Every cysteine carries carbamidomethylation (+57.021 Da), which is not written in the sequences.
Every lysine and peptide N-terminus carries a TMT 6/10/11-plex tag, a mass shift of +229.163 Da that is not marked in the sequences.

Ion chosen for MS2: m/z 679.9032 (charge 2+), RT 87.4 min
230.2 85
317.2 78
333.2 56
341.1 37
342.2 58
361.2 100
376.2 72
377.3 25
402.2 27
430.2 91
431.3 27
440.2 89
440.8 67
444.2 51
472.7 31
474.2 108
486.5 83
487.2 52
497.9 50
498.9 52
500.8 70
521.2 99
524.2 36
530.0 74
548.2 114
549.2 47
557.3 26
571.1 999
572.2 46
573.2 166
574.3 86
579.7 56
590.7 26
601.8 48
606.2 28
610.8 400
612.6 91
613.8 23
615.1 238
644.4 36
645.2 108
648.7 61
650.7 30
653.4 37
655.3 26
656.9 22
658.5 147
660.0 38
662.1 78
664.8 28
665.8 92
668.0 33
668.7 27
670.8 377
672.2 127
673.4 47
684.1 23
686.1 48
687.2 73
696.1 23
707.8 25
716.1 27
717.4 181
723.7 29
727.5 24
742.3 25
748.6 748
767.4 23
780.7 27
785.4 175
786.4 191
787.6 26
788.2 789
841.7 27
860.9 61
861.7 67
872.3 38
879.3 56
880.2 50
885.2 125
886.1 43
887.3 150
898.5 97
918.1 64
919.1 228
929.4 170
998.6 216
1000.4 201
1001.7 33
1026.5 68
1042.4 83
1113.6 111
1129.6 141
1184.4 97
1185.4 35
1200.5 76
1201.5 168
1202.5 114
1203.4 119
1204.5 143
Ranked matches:
#1 SLGWDVLLAR, very strong
Mods: only the fixed ones
Formula: C60[13C]4H104N15[15N]O16
Monoisotopic mass: 1357.7921 Da
Error: -0.2 ppm
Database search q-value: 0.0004
Source protein: Serine/threonine-protein kinase N1 (Pkn1, P70268)
Position in protein: 880-889
Protein's organism: Mus musculus
Stretches of unproven order: W4-D5
Marked peaks:
mz,ion
571.1,y5
872.3,y7
929.4,y8
1042.4,y9
317.2,b1
430.2,b2
788.2,b5
887.3,b6
1000.4,b7
1113.6,b8
1184.4,b9
341.1,y3-18
655.3,b4-18
402.2,a2
645.2,a4
670.8,precursor-18^2
431.3,b2 isotope
572.2,y5 isotope
1185.4,b9 isotope

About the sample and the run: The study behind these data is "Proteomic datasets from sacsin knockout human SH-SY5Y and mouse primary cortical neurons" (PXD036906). The sample originates from Mus musculus. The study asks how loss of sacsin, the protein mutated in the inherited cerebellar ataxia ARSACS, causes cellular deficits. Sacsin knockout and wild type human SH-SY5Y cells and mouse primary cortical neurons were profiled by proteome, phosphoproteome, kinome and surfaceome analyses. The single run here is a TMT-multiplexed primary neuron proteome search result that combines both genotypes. The digestion used trypsin. Fragmented by CID. Fragment tolerance: 0.5 m/z.